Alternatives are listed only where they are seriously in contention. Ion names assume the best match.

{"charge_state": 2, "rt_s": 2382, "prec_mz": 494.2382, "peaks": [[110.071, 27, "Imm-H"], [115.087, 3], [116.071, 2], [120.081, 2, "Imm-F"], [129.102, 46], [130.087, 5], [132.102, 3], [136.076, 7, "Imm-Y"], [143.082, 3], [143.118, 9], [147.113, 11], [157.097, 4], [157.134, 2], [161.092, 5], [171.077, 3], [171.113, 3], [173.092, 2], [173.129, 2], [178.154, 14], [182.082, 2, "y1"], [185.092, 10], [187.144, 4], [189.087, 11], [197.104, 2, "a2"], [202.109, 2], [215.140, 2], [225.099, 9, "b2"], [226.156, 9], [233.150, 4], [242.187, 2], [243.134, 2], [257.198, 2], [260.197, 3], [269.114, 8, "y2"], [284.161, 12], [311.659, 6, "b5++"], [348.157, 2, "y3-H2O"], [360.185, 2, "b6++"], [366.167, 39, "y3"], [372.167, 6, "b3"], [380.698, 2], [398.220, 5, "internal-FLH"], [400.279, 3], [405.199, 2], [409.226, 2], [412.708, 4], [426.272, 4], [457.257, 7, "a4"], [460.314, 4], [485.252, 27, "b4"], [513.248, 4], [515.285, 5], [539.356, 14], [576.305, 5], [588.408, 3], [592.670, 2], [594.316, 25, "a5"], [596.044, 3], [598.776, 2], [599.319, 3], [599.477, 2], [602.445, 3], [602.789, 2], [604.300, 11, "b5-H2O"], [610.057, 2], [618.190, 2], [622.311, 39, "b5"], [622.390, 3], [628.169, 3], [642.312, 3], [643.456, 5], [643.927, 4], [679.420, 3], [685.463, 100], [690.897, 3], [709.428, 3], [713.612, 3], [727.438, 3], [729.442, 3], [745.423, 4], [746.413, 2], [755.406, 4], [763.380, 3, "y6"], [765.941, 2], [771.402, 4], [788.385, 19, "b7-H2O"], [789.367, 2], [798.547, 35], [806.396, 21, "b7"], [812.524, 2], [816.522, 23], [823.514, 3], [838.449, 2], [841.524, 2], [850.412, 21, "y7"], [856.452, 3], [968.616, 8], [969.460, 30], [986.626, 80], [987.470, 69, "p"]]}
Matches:
1. HSFLHPSY: 99%
Elemental formula: C47H62N12O12; Precursor error: +0.8 ppm; Intensity explained: 38%; Bond coverage: 7 of 7; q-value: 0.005; Taxon: Homo sapiens; Residues whose order the peaks leave open: none

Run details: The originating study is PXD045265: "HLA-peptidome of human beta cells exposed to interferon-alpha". The sample was sourced from Homo sapiens. Recorded for this sample: strain: ECN90 beta-cell line; material: pancreatic beta cells; treatment: interferon-alpha; fraction: even HPLC fractions pool. Keep in mind that nobody digested this sample with a protease before measuring it. The measurements were made on Q Exactive HF.